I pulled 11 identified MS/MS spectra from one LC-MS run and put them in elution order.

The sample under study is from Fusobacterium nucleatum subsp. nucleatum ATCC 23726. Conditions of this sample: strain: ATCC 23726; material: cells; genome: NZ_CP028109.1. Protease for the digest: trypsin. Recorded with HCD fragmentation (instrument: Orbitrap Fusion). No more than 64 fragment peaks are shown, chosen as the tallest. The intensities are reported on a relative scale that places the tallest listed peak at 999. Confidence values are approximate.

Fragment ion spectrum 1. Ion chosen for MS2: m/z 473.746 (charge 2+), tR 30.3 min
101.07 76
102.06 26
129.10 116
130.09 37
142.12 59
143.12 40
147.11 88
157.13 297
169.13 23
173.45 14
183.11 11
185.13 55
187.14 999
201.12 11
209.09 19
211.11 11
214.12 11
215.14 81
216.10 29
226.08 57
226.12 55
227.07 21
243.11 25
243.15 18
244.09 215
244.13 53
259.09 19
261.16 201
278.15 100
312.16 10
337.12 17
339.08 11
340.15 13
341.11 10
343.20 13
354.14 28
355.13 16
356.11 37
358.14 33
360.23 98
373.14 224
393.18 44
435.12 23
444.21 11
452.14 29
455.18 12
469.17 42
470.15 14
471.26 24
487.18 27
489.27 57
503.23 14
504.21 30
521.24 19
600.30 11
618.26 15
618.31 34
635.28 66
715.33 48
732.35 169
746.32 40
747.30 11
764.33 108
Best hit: TINEEVNK
Match probability: 0.99
Share of listed intensity explained: 64%
Explained peaks:
m/z 147.11: y1+
m/z 261.16: y2+
m/z 360.23: y3+
m/z 489.27: y4+
m/z 618.31: y5+
m/z 732.35: y6+
m/z 215.14: b2+
m/z 129.10: y1-H2O+
m/z 130.09: y1-NH3+
m/z 243.15: y2-H2O+
m/z 244.13: y2-NH3+
m/z 343.20: y3-NH3+
m/z 471.26: y4-H2O+
m/z 600.30: y5-H2O+
m/z 715.33: y6-NH3+
m/z 312.16: b3-NH3+
m/z 187.14: a2+
m/z 214.12: internal-VN
m/z 216.10: internal-NE-CO
m/z 226.08: internal-NE-H2O
m/z 244.09: internal-NE
m/z 259.09: internal-EE
m/z 355.13: internal-NEE-H2O
m/z 373.14: internal-NEE
m/z 102.06: imm(E)
Likely also present: ALENQDMK/2 at m/z 474.73, with b2+ 185.13, y2+ 278.15, y3+ 393.18, y4+ 521.24, y5+ 635.28, y6+ 764.33

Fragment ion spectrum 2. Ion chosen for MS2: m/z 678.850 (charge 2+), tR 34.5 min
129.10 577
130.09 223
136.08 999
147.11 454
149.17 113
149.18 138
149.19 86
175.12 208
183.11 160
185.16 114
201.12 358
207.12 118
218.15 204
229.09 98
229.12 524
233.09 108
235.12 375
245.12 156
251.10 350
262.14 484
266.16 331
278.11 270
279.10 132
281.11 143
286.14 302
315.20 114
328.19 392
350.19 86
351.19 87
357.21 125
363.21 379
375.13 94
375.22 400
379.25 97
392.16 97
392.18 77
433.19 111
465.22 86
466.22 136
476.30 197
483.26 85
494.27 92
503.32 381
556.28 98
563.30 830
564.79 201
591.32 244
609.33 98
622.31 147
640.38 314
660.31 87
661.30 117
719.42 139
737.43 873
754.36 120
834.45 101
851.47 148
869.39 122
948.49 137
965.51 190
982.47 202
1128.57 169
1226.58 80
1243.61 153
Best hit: IDYNNPHKLDK
Match probability: 0.99
Share of listed intensity explained: 71%
Explained peaks:
m/z 147.11: y1+
m/z 262.14: y2+
m/z 375.22: y3+
m/z 503.32: y4+
m/z 640.38: y5+
m/z 737.43: y6+
m/z 851.47: y7+
m/z 965.51: y8+
m/z 483.26: y8++
m/z 1128.57: y9+
m/z 564.79: y9++
m/z 1243.61: y10+
m/z 622.31: y10++
m/z 229.12: b2+
m/z 392.18: b3+
m/z 982.47: b8+
m/z 129.10: y1-H2O+
m/z 130.09: y1-NH3+
m/z 357.21: y3-H2O+
m/z 719.42: y6-H2O+
m/z 834.45: y7-NH3+
m/z 948.49: y8-NH3+
m/z 556.28: y9-NH3++
m/z 1226.58: y10-NH3+
m/z 201.12: a2+
m/z 207.12: internal-PH-CO
m/z 229.09: internal-NN
m/z 235.12: internal-PH
m/z 251.10: internal-DY-CO
m/z 266.16: internal-HK
m/z 278.11: internal-YN
m/z 279.10: internal-DY
m/z 363.21: internal-PHK
m/z 379.25: internal-HKL
m/z 392.16: internal-YNN
m/z 476.30: internal-PHKL
m/z 494.27: internal-HKLD
m/z 591.32: internal-PHKLD
m/z 136.08: imm(Y)

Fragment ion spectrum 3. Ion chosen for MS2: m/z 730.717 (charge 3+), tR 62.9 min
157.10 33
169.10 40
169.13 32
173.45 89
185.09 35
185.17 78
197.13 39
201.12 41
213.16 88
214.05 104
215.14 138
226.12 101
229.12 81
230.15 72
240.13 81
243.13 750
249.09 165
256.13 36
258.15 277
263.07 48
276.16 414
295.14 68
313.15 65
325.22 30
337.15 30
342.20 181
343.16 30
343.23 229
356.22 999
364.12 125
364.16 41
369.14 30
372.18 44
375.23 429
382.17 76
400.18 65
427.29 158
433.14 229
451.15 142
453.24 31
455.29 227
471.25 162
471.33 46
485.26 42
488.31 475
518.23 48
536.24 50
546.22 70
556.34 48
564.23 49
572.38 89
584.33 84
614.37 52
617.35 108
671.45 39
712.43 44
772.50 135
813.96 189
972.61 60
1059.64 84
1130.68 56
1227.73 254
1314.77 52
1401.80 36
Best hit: TM[+15.9949]DSIPGASSPASSITVTKPVK
Match probability: 0.99
Share of listed intensity explained: 30%
Explained peaks:
m/z 343.23: y3+
m/z 471.33: y4+
m/z 572.38: y5+
m/z 671.45: y6+
m/z 772.50: y7+
m/z 972.61: y9+
m/z 1059.64: y10+
m/z 1130.68: y11+
m/z 1227.73: y12+
m/z 614.37: y12++
m/z 1314.77: y13+
m/z 1401.80: y14+
m/z 813.96: y17++
m/z 249.09: b2+
m/z 364.12: b3+
m/z 451.15: b4+
m/z 564.23: b5+
m/z 325.22: y3-H2O+
m/z 185.09: b2-CH4SO+
m/z 433.14: b4-H2O+
m/z 546.22: b5-H2O+
m/z 536.24: a5+
m/z 226.12: internal-PGA
m/z 256.13: internal-SPA
m/z 313.15: internal-PGAS
m/z 343.16: internal-ASSP
m/z 400.18: internal-PGASS

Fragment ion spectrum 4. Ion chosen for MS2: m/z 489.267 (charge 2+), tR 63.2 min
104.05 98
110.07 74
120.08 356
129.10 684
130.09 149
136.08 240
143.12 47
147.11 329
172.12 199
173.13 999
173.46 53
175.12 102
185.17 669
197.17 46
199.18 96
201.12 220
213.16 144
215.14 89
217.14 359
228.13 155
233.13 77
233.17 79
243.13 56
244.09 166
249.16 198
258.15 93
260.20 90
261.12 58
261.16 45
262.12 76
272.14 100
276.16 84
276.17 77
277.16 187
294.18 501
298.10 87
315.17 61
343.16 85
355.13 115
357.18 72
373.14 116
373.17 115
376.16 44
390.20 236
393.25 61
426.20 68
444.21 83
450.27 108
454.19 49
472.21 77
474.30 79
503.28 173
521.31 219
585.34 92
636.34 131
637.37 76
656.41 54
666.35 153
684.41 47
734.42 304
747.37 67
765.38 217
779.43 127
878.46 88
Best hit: VLEDAGVFK
Match probability: 0.99
Share of listed intensity explained: 46%
Explained peaks:
m/z 147.11: y1+
m/z 294.18: y2+
m/z 393.25: y3+
m/z 450.27: y4+
m/z 521.31: y5+
m/z 261.16: y5++
m/z 636.34: y6+
m/z 765.38: y7+
m/z 878.46: y8+
m/z 213.16: b2+
m/z 129.10: y1-H2O+
m/z 130.09: y1-NH3+
m/z 276.17: y2-H2O+
m/z 277.16: y2-NH3+
m/z 747.37: y7-H2O+
m/z 666.35: b7-H2O+
m/z 185.17: a2+
m/z 228.13: internal-AGV
m/z 244.09: internal-DAG
m/z 343.16: internal-DAGV
m/z 373.14: internal-EDAG
m/z 120.08: imm(F)

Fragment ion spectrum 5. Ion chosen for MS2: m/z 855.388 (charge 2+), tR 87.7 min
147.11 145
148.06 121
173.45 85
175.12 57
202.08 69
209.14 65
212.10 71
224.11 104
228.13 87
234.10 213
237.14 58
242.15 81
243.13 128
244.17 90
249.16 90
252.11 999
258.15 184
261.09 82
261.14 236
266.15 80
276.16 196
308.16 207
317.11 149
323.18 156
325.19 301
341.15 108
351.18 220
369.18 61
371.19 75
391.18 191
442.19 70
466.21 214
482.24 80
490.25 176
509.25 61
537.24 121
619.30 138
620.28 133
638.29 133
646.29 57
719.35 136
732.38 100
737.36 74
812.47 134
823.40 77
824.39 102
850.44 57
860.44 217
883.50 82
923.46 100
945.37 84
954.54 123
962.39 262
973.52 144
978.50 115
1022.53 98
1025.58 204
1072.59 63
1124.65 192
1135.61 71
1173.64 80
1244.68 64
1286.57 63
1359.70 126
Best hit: NPIPENTGFSNDYLE
Match probability: 0.90
Share of listed intensity explained: 14%
Explained peaks:
m/z 148.06: y1+
m/z 261.14: y2+
m/z 212.10: b2+
m/z 325.19: b3+
m/z 823.40: b8+
m/z 1286.57: b12+
m/z 243.13: y2-H2O+
m/z 308.16: b3-NH3+
Likely also present: GGHVDATVLGALEVDEK/2 at m/z 855.44, with y1+ 147.11, b3+ 252.11, y2+ 276.16, b4+ 351.18, y3+ 391.18, b5+ 466.21, y4+ 490.25, b6+ 537.24, y5+ 619.30, b7+ 638.29, y6+ 732.38, b8+ 737.36, b9+ 850.44, y8+ 860.44, y9+ 973.52, b11+ 978.50, y10+ 1072.59, y11+ 1173.64, y12+ 1244.68, y13+ 1359.70

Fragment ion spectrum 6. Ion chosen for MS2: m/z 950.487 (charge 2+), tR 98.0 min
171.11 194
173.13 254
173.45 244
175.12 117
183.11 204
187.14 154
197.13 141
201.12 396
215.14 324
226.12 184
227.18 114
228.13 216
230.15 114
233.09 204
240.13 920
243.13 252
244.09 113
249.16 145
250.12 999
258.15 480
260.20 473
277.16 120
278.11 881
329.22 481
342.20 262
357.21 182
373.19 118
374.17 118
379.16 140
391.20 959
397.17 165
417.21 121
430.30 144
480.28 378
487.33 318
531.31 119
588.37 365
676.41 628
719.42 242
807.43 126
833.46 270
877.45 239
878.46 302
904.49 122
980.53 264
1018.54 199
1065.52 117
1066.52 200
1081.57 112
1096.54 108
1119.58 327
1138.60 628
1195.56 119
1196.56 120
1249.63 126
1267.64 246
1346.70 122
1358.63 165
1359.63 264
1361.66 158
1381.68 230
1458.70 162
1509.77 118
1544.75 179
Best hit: NYLYNLTNNNPVGYLK
Match probability: 0.99
Share of listed intensity explained: 33%
Explained peaks:
m/z 260.20: y2+
m/z 480.28: y4+
m/z 676.41: y6+
m/z 904.49: y8+
m/z 1018.54: y9+
m/z 1119.58: y10+
m/z 1346.70: y12+
m/z 1509.77: y13+
m/z 278.11: b2+
m/z 391.20: b3+
m/z 373.19: b3-H2O+
m/z 374.17: b3-NH3+
m/z 250.12: a2+
m/z 417.21: internal-PVGY

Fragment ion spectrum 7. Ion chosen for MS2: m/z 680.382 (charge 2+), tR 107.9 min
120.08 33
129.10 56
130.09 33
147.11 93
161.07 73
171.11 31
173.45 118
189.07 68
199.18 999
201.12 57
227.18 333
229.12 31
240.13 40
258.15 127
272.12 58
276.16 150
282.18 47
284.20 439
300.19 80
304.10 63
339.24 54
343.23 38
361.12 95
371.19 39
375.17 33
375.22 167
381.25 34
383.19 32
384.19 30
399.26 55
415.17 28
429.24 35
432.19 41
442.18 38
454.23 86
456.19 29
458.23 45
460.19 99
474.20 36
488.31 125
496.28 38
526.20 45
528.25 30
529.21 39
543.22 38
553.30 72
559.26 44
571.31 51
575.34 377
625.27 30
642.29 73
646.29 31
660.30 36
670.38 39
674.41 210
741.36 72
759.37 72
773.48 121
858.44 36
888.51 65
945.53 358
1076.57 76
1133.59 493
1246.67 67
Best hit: ILGMGDVVSLVEK
Match probability: 0.99
Share of listed intensity explained: 76%
Explained peaks:
m/z 147.11: y1+
m/z 276.16: y2+
m/z 375.22: y3+
m/z 488.31: y4+
m/z 575.34: y5+
m/z 674.41: y6+
m/z 773.48: y7+
m/z 888.51: y8+
m/z 945.53: y9+
m/z 1076.57: y10+
m/z 1133.59: y11+
m/z 1246.67: y12+
m/z 227.18: b2+
m/z 284.20: b3+
m/z 129.10: y1-H2O+
m/z 130.09: y1-NH3+
m/z 258.15: y2-H2O+
m/z 199.18: a2+
m/z 161.07: internal-GM-CO
m/z 171.11: internal-LG
m/z 189.07: internal-GM
m/z 201.12: internal-SL
m/z 229.12: internal-VE
m/z 272.12: internal-GDV
m/z 282.18: internal-VSL-H2O
m/z 300.19: internal-VSL
m/z 304.10: internal-MGD
m/z 361.12: internal-GMGD
m/z 371.19: internal-GDVV
m/z 399.26: internal-VVSL
m/z 429.24: internal-SLVE

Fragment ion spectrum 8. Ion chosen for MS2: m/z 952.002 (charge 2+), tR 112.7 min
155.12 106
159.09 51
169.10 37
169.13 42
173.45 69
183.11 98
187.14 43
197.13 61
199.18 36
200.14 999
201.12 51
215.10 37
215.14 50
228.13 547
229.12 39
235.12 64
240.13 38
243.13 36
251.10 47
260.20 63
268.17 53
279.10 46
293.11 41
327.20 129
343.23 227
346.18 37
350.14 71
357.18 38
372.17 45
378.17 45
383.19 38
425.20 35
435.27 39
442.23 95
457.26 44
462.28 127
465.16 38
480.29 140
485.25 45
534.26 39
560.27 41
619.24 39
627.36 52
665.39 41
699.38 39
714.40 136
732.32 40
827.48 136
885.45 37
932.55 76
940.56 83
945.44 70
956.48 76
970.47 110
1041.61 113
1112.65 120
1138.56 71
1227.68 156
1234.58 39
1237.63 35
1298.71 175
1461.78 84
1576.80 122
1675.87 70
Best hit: NIVDYADATILSFHPVK
Match probability: 0.99
Share of listed intensity explained: 75%
Explained peaks:
m/z 343.23: y3+
m/z 480.29: y4+
m/z 627.36: y5+
m/z 714.40: y6+
m/z 827.48: y7+
m/z 940.56: y8+
m/z 1041.61: y9+
m/z 1112.65: y10+
m/z 1227.68: y11+
m/z 1298.71: y12+
m/z 1461.78: y13+
m/z 1576.80: y14+
m/z 1675.87: y15+
m/z 228.13: b2+
m/z 327.20: b3+
m/z 442.23: b4+
m/z 462.28: y4-H2O+
m/z 425.20: b4-NH3+
m/z 945.44: b9-H2O+
m/z 200.14: a2+
m/z 169.13: internal-PV-CO
m/z 183.11: internal-LS-H2O
m/z 187.14: internal-TI-CO
m/z 197.13: internal-PV
m/z 201.12: internal-LS
m/z 215.10: internal-VD
m/z 215.14: internal-TI
m/z 235.12: internal-HP
m/z 251.10: internal-DY-CO
m/z 279.10: internal-DY
m/z 350.14: internal-DYA
m/z 372.17: internal-SFH
m/z 378.17: internal-VDY
m/z 465.16: internal-DYAD
m/z 485.25: internal-LSFH

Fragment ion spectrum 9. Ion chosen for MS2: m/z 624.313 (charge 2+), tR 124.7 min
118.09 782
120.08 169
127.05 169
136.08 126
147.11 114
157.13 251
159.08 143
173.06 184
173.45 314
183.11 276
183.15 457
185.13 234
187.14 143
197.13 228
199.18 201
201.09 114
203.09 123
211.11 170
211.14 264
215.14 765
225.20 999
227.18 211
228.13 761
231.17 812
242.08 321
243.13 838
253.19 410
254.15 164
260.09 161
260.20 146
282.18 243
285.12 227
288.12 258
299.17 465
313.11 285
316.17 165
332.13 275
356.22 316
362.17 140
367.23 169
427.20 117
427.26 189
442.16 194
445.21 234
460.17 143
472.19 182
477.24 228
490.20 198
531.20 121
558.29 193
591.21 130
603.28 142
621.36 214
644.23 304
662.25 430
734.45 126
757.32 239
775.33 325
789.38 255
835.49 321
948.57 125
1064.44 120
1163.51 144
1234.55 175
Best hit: GDSAEMAIIELV
Match probability: 0.99
Share of listed intensity explained: 33%
Explained peaks:
m/z 118.09: y1+
m/z 231.17: y2+
m/z 173.06: b2+
m/z 260.09: b3+
m/z 460.17: b5+
m/z 591.21: b6+
m/z 662.25: b7+
m/z 775.33: b8+
m/z 242.08: b3-H2O+
m/z 313.11: b4-H2O+
m/z 442.16: b5-H2O+
m/z 644.23: b7-H2O+
m/z 757.32: b8-H2O+
m/z 288.12: internal-SAE
m/z 316.17: internal-MAI
m/z 332.13: internal-AEM
m/z 356.22: internal-IIE
m/z 427.26: internal-AIIE
m/z 445.21: internal-EMAI

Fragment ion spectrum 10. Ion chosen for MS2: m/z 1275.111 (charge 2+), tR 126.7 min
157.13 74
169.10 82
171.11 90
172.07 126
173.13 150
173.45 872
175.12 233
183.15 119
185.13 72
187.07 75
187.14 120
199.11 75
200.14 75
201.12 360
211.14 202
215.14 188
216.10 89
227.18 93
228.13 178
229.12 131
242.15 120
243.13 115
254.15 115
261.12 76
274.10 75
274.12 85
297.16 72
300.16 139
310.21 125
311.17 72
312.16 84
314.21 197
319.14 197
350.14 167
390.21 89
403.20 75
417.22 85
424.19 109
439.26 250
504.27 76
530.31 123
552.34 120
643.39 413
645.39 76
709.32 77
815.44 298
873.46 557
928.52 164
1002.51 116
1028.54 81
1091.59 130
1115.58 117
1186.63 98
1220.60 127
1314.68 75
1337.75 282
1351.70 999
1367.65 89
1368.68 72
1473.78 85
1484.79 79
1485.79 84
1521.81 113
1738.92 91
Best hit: GEYVSFANC[+57.0215]GLPYYIGDIIQNR
Match probability: 0.99
Share of listed intensity explained: 29%
Explained peaks:
m/z 175.12: y1+
m/z 417.22: y3+
m/z 530.31: y4+
m/z 643.39: y5+
m/z 815.44: y7+
m/z 928.52: y8+
m/z 1091.59: y9+
m/z 1351.70: y11+
m/z 1521.81: y13+
m/z 187.07: b2+
m/z 350.14: b3+
m/z 424.19: internal-PYY
m/z 709.32: internal-PYYIGD

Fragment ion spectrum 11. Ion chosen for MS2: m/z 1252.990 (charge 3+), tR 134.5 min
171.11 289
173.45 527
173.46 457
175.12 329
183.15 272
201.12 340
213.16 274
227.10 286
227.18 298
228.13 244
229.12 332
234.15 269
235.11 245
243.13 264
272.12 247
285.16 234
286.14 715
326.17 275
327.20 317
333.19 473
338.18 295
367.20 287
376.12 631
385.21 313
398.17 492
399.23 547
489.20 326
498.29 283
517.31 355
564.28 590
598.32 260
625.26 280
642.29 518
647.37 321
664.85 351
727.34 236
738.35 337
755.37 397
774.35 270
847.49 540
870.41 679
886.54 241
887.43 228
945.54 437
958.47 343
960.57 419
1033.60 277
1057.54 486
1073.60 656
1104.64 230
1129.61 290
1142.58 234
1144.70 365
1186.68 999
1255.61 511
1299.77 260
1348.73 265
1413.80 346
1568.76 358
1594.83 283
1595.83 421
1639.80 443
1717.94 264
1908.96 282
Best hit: AAALGSGMDIAVPEGNMIIDIGGGSTDVAIISLGGTVVSK
Match probability: 0.90
Share of listed intensity explained: 16%
Explained peaks:
m/z 234.15: y2+
m/z 647.37: y7+
m/z 847.49: y9+
m/z 960.57: y10+
m/z 1144.70: y12+
m/z 1717.94: y19+
m/z 327.20: b4+
m/z 774.35: b9+
m/z 887.43: b10+
m/z 958.47: b11+
m/z 1057.54: b12+